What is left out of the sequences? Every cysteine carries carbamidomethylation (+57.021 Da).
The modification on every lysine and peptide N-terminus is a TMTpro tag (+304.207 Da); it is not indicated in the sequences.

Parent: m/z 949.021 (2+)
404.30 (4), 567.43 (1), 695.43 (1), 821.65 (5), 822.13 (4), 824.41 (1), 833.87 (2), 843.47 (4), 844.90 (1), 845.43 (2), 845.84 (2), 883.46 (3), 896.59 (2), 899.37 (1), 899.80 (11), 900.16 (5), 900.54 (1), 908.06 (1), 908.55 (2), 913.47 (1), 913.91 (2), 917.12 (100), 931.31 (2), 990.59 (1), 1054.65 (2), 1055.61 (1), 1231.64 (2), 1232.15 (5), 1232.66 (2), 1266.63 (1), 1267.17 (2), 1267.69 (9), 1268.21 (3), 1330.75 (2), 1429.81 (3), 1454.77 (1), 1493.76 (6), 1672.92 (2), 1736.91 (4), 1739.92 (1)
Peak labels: 843.47 y9, 1330.75 y14, 404.30 b1 +V, 695.43 b4 +YGA, 1054.65 b7 +M(+15.99)LV, 1454.77 b11, 824.41 b5-H2O
Best candidate: VYGAM(+15.99)LVGMLVGGGPR (highly likely)
PTMs: oxidation on M5 | Chemical formula: C78[13C]7H142N20[15N]2O22S2 | Backbone bonds with an ion: 5 of 15 | Protein: Streptogrisin-C (Serine protease C) (SGPC) (KY5_0717, A0A291Q2M1) | Residues: 220-235 | Species: Streptomyces formicae | Precursor neutral mass: 1896.027 Da | Order not fixed by the main ion series: G3-A4, M5-V7, G8-V11, G12-R16

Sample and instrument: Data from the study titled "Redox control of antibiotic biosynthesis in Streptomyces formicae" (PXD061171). This one is from Streptomyces formicae. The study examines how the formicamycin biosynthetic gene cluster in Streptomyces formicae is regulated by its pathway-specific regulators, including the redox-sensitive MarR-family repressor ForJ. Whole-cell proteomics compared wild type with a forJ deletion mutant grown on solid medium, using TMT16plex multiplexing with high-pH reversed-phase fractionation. Recorded for this sample: material: whole-cell biomass; medium: SFM agar; time: 5 days growth. Cleavage enzyme: trypsin. Spectra were acquired by CID fragmentation; the instrument was Orbitrap Eclipse. Fragment tolerance: 0.5 m/z.